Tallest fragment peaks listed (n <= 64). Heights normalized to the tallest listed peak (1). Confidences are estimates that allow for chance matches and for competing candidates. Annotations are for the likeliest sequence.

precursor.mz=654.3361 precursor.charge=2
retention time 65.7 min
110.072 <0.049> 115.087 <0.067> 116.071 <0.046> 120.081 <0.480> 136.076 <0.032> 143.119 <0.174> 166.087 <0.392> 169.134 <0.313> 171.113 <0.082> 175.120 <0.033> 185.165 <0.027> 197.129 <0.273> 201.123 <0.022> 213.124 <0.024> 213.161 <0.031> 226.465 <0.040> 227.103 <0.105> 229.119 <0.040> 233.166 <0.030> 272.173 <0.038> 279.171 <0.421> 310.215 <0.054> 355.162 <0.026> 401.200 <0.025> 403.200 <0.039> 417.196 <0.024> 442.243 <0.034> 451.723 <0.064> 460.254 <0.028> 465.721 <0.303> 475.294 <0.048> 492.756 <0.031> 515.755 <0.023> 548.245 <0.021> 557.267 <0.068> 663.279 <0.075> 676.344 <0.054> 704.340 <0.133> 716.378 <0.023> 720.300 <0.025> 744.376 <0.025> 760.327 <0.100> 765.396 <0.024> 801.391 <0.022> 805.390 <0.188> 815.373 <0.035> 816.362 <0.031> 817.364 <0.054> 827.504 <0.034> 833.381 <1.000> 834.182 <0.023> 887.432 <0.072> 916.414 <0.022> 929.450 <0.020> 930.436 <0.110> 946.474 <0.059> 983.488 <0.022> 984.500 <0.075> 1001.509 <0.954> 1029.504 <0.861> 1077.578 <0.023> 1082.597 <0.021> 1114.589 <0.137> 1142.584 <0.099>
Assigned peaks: y1 (166.087), y2 (279.171), y4 (475.294), b2 (171.113), b4 (442.243), b5 (557.267), b6 (704.340), b7 (833.381), b7²⁺ (417.196), b8 (930.436), b8²⁺ (465.721), b9 (1029.504), b10 (1142.584), b7-H2O (815.373), b7-NH3 (816.362), a2 (143.119), a6 (676.344), a7 (805.390), a9 (1001.509), a10 (1114.589), int PV-CO (169.134), int VL-CO (185.165), int PV (197.129), int ID-CO (201.123), int VL (213.161), int EP (227.103), int ID (229.119), int PVL (310.215), int RDFE (548.245), immonium F (120.081)
Leading candidate: GIDRDFEPVLF
Confidence: near certain
Lower-ranked matches: none found
Mods: none | Theoretical neutral mass: 1306.6558 Da | Share of listed intensity explained: 83% | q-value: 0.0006 | Peptide ends: one end was not made by the enzyme | Residues whose order the peaks leave open: G1-I2, D3-R4

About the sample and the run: Proteins were proteolysed with trypsin. Precursor fragmentation: HCD.